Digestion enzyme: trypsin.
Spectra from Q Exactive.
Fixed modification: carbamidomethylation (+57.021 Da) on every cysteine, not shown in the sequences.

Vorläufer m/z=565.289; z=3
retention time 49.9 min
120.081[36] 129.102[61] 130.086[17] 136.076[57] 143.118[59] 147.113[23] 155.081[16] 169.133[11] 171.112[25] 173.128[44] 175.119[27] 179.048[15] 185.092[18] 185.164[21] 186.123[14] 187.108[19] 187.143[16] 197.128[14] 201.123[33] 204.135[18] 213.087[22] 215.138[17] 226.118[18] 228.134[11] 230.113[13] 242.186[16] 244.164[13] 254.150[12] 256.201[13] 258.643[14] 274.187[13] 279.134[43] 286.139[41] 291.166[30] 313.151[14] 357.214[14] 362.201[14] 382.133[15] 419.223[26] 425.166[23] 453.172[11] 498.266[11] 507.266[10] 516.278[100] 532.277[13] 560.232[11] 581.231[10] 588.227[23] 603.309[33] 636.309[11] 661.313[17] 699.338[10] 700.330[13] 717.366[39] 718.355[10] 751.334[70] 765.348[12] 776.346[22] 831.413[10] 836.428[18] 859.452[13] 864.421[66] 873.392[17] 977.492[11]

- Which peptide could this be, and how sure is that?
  {"VAQAHEDIINSPGASGK": "secure, 99%"}

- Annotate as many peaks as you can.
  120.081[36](?) 129.102[61](y1-18) 130.086[17](y1-17) 136.076[57](?) 143.118[59](a2) 147.113[23](y1) 155.081[16](internal PG) 169.133[11](?) 171.112[25](b2) 173.128[44](?) 175.119[27](?) 179.048[15](?) 185.092[18](internal SP) 185.164[21](?) 186.123[14](y2-18) 187.108[19](y2-17) 187.143[16](?) 197.128[14](?) 201.123[33](?) 204.135[18](y2) 213.087[22](?) 215.138[17](?) 226.118[18](internal PGA) 228.134[11](internal IN) 230.113[13](?) 242.186[16](?) 244.164[13](?) 254.150[12](?) 256.201[13](?) 258.643[14](y6^2+) 274.187[13](?) 279.134[43](?) 286.139[41](?) 291.166[30](y3) 313.151[14](internal SPGA) 357.214[14](?) 362.201[14](y4) 382.133[15](internal HED) 419.223[26](y5) 425.166[23](?) 453.172[11](internal AHED) 498.266[11](y6-18) 507.266[10](b5) 516.278[100](y6) 532.277[13](?) 560.232[11](?) 581.231[10](?) 588.227[23](?) 603.309[33](y7) 636.309[11](b6) 661.313[17](?) 699.338[10](y8-18) 700.330[13](y8-17) 717.366[39](?) 718.355[10](?) 751.334[70](b7) 765.348[12](?) 776.346[22](?) 831.413[10](?) 836.428[18](a8) 859.452[13](?) 864.421[66](b8) 873.392[17](?) 977.492[11](b9)

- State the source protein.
  Crystallin, zeta (quinone reductase) (cryz, A5PN39), residues 307 to 323.

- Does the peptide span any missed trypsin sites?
  None were missed.

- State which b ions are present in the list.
  b2, b5, b6, b7, b8 and b9.